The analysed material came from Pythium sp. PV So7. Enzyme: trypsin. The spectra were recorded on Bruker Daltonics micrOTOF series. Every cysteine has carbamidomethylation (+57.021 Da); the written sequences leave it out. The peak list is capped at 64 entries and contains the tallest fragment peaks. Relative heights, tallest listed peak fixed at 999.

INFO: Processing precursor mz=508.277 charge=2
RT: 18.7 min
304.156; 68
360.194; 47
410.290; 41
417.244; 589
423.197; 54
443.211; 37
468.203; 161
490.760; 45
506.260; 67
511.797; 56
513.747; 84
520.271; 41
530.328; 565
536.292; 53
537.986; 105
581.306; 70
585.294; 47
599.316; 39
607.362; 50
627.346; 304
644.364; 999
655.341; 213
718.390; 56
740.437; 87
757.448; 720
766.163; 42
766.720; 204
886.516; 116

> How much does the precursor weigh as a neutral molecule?
The neutral mass is 1014.539 Da, from (m/z − 1.00728) × 2.

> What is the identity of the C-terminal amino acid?
R (arginine).

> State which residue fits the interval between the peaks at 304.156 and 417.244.
The two peaks differ by 113.088; this matches leucine or isoleucine (L/I), residue mass 113.084.

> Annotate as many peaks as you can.
644.364,y5
757.448,y6
417.244,y3
530.328,y4
627.346,y5-NH3
468.203,b4-H2O
886.516,y7
740.437,y6-NH3
304.156,y2

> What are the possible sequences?
EELNLIER
Confidence in the match: 0.99

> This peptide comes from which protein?
DUF4833 domain-containing protein (Poli38472_001911, A0A8K1CW31, Pythium oligandrum), residues 70 to 77; the same sequence is also encoded elsewhere (other genes: 1).

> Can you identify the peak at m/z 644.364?
The signal at m/z 644.364 is annotated y5: the last 5 residues (NLIER), charge 1+.

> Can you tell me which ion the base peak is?
The peak at m/z 644.364 is y5: the last 5 residues (NLIER), charge 1+.